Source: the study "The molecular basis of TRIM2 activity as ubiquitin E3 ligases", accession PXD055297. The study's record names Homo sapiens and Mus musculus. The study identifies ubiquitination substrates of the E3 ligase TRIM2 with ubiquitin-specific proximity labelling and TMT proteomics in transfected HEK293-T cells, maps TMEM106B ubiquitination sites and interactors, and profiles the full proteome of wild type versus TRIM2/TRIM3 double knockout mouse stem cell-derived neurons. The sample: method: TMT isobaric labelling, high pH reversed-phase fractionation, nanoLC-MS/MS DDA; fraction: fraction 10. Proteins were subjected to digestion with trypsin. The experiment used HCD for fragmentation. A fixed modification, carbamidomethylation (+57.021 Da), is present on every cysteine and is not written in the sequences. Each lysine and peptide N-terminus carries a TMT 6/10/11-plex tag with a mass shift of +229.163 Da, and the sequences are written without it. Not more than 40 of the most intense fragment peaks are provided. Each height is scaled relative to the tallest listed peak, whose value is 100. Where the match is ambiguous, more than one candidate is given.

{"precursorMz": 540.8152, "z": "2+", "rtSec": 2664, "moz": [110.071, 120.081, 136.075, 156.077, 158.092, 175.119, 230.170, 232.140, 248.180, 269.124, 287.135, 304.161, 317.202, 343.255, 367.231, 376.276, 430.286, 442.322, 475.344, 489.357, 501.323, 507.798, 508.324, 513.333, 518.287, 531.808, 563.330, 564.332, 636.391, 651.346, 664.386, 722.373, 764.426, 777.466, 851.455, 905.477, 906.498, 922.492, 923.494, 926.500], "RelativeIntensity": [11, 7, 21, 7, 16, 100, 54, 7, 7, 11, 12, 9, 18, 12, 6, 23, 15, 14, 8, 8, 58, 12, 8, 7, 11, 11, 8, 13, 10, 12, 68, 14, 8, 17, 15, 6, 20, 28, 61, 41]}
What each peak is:
136.08  Y immonium
158.09  y1-NH3
175.12  y1
230.17  cleaved tag
287.14  y2-NH3
304.16  y2
317.20  b1
430.29  b2
501.32  b3
531.81  p-H2O^2
636.39  a4
651.35  y5
664.39  b4
764.43  y6
777.47  b5
Assignment: SLAYIER
Reliability: firm, 99%
Runners-up: nothing close
PTMs: only the fixed ones
Intensity explained: 54%
Cleavages seen: 6 of 6
Order taken from the database: none